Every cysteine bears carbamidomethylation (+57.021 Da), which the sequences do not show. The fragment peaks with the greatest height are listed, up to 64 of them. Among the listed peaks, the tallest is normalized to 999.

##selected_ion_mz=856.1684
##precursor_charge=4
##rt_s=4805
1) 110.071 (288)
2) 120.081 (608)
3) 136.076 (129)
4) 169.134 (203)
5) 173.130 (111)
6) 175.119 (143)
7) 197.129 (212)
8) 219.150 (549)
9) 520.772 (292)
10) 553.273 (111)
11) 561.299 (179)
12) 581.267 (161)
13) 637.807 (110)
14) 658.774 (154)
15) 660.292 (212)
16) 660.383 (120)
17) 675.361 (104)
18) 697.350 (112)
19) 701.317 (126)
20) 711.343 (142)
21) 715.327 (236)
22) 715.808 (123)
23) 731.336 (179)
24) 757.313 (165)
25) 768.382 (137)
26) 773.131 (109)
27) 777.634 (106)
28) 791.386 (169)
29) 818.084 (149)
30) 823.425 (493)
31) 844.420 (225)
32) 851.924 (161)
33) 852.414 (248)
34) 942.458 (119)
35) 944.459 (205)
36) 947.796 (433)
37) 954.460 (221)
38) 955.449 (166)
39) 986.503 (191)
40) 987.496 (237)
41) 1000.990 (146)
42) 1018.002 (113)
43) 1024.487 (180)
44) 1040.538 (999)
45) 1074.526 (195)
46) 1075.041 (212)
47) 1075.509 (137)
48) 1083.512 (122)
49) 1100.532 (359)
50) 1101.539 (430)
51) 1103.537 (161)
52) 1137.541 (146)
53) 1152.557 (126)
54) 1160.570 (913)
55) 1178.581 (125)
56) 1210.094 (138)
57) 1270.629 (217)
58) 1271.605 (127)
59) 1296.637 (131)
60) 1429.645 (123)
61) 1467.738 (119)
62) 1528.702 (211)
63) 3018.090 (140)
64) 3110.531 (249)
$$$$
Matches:
- SLDQHPSLATSHFLANYLTSHFYGELTTDR - high
Molecular formula: C153H225N41O49
Calculated mass: 3420.6375 Da
Mass error: +2.0 ppm
Share of listed intensity explained: 30%
Cleavages seen: 10 of 29
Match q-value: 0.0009
From protein: Zinc finger FYVE domain-containing protein 26 (Zfyve26, Q5DU37)
Observed mass: 3420.644 Da
Order not shown by the fragments: S1-H5, P6-S11, A15-N16, Y17-H21, G24-D29
Assigned peaks: 175.12 y1; 791.39 y7; 954.46 y8; 1101.54 y9; 851.92 y14 2+; 944.46 y16 2+; 1000.99 y17 2+; 1074.53 y18 2+; 947.80 y25 3+; 581.27 b5; 1137.54 b11; 637.81 b12 2+; 711.34 b13 2+; 1083.51 y9-H2O; 1152.56 b21-NH3 2+; 173.13 a2; 553.27 a5; 110.07 H immonium; 120.08 F immonium; 136.08 Y immonium

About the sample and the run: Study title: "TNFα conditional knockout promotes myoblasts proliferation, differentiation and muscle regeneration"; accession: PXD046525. The sample analysed here came from Mus musculus. Nuclear/cytoplasmic protein kit extraction, sonication, acetone precipitation, trypsin digestion, DTT/IAA; nanoLC (EASY-nLC 1200, 25 cm C18, 90 min gradient) on Orbitrap Exploris 480 with FAIMS (-45/-65 V), DDA top-25 HCD. Digested with trypsin. Fragmentation by HCD; spectra measured on Orbitrap Exploris 480.